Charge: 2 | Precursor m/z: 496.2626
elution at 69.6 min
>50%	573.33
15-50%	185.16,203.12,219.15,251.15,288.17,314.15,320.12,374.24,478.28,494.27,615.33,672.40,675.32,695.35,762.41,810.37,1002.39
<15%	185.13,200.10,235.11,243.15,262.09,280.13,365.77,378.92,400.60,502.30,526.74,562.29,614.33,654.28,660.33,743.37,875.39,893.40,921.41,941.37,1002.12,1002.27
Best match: GDFVAQNIK, 0.98
Chemical formula: C44H70N12O14 | Mass error: -2.8 ppm | Intensity explained: 28% | Backbone bonds with an ion: 4 of 8 | Source protein: Sulfur oxidation protein SoxB (soxB, Q8KDM5) | Species: Chlorobaculum tepidum
Assigned peaks: 314.15 -> int(AQN), 320.12 -> b3, 374.24 -> y3, 502.30 -> y4, 573.33 -> y5, 672.40 -> y6
Likely co-fragmented peptide: HLVQPTDSNGYVR (3+, m/z 495.92): 251.15 -> b2, 478.28 -> b4, 494.27 -> y4, 695.35 -> y6, 810.37 -> y7

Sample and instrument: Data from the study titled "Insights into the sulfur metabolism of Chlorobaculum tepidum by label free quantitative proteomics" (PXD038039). The sample was taken from Chlorobaculum tepidum TLS. Sample details: material: whole cell lysate; time: 40 hours post incubation. Protease for the digest: trypsin. Fragmented by HCD.